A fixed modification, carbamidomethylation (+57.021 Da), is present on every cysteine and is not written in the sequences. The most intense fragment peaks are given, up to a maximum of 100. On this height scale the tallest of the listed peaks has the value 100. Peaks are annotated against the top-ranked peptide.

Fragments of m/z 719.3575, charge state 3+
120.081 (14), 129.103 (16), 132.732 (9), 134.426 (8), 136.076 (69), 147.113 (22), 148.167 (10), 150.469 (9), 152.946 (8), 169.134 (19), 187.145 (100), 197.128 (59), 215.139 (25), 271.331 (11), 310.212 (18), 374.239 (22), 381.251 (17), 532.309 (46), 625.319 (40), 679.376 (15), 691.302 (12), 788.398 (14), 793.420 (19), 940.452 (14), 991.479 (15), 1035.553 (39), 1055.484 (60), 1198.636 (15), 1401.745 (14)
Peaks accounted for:
ion	m/z
y1	147.113
y4	374.239
y6	532.309
y7	679.376
y8	793.420
y9	940.452
y10	1055.484
b2	215.139
y1-H2O	129.103
y10-CH4SO	991.479
b2-H2O	197.128
a2	187.145
internal-LPV	310.212
internal-PVIA	381.251
internal-PVIADE	625.319
F immonium	120.081
Y immonium	136.076
Putative peptide: TLPVIADEYVDM(ox)NFGTGAVK
ID confidence: 90%
Modified residues: oxidation on M12; Calculated monoisotopic mass: 2155.0507 Da; Error: -0.0 ppm; Explained intensity: 77%; Source protein: Valine--tRNA ligase (LOC113491923, A0A7E5V9I1); Position in protein: 357-376; Order taken from the database: T1-L2, P3-V10, G15-T16, G17-V19

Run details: The study's record names Spodoptera frugiperda and Trichoplusia ni. Conditions of this sample: strain: High Five; material: cells; extract: tryptic peptides, high pH reversed-phase prefractionated; method: MaxQuant Andromeda peak list, HCD FTMS. Enzyme: trypsin. The software merged each recognised isotope cluster into one peak at charge 1.